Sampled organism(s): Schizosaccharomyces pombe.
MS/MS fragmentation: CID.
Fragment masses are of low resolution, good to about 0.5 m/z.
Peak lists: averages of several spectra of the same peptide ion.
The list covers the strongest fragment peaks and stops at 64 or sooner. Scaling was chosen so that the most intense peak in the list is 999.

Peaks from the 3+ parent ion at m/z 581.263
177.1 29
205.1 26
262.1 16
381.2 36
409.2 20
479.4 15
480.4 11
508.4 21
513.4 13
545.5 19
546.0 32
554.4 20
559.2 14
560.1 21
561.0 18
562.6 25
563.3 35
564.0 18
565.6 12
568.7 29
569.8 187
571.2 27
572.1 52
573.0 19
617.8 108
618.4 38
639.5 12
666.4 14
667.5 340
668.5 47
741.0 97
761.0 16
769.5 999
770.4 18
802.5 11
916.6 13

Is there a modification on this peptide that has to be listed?
Yes. To report: carbamidomethylation on C12.

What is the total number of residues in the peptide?
Peptide length = 15 residues.

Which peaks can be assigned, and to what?
617.8 (y10^2+), 667.5 (y11^2+), 741.0 (y12^2+), 769.5 (y13^2+), 562.6 (y14^3+), 205.1 (b2), 508.4 (b5), 177.1 (a2), 381.2 (a4)

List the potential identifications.
* GFGFVNYANHEC(cam)AQK	confident, 99%

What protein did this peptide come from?
Polyadenylate-binding protein, cytoplasmic and nuclear (pab1, P31209), residues 302 to 316.

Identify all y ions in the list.
y10, y11, y12, y13 and y14.